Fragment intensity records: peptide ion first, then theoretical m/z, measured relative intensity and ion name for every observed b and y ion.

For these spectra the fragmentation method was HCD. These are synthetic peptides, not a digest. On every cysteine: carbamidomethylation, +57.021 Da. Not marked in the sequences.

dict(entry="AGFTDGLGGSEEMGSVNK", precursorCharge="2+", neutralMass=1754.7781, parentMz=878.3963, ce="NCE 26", peak_list={147.113: (5, "y1"), 261.156: (16, "y2"), 276.134: (8, "b3"), 360.224: (6, "y3"), 377.182: (11, "b4"), 447.256: (6, "y4"), 492.209: (14, "b5"), 504.278: (16, "y5"), 549.230: (6, "b6"), 635.318: (16, "y6"), 662.314: (25, "b7"), 719.336: (6, "b8"), 740.833: (14, "y15²⁺"), 764.361: (8, "y7"), 776.357: (3, "b9"), 814.367: (9, "y16²⁺"), 863.389: (2, "b10"), 893.403: (8, "y8"), 980.435: (12, "y9"), 992.432: (3, "b11"), 1037.457: (30, "y10"), 1094.478: (100, "y11"), 1121.475: (5, "b12"), 1207.562: (11, "y12"), 1252.515: (3, "b13"), 1264.584: (25, "y13"), 1379.611: (16, "y14"), 1480.658: (3, "y15")})

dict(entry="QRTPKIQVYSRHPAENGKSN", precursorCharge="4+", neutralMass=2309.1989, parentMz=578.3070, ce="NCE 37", peak_list={133.061: (92, "y1"), 220.093: (47, "y2"), 242.154: (11, "b6³⁺"), 285.167: (14, "b2"), 306.185: (10, "b5²⁺"), 362.727: (46, "b6²⁺"), 386.215: (28, "b3"), 405.209: (8, "y4"), 408.696: (12, "y8²⁺"), 426.756: (12, "b7²⁺"), 476.290: (10, "b8²⁺"), 483.267: (9, "b4"), 498.948: (8, "b12³⁺"), 554.978: (24, "b14³⁺"), 611.362: (100, "b5"), 636.006: (23, "b16³⁺"), 642.338: (16, "y17³⁺"), 648.295: (23, "y6"), 655.013: (24, "b17³⁺"), 679.389: (36, "b11²⁺"), 680.324: (36, "y12²⁺"), 697.712: (12, "b18³⁺"), 724.446: (20, "b6"), 729.858: (36, "y13²⁺"), 747.918: (39, "b12²⁺"), 816.385: (22, "y8"), 896.484: (13, "b15²⁺")})

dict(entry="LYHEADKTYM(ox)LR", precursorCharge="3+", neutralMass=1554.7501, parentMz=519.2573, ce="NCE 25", peak_list={277.155: (8, "b2"), 350.178: (8, "y5²⁺"), 414.214: (17, "b3"), 429.211: (4, "b7²⁺"), 435.238: (7, "y3"), 471.739: (2, "y7²⁺"), 479.735: (6, "b8²⁺"), 507.258: (13, "y8²⁺"), 543.256: (6, "b4"), 571.779: (30, "y9²⁺"), 598.302: (15, "y4"), 614.293: (2, "b5"), 640.309: (100, "y10²⁺"), 699.349: (13, "y5"), 721.840: (29, "y11²⁺"), 729.320: (10, "b6"), 857.415: (6, "b7"), 1013.508: (4, "y8")})

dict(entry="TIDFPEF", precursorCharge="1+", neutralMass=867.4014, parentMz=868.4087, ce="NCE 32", peak_list={215.139: (20, "b2"), 295.129: (8, "y2"), 330.166: (64, "b3"), 392.182: (100, "y3"), 477.234: (3, "b4"), 539.250: (10, "y4"), 574.287: (1, "b5")})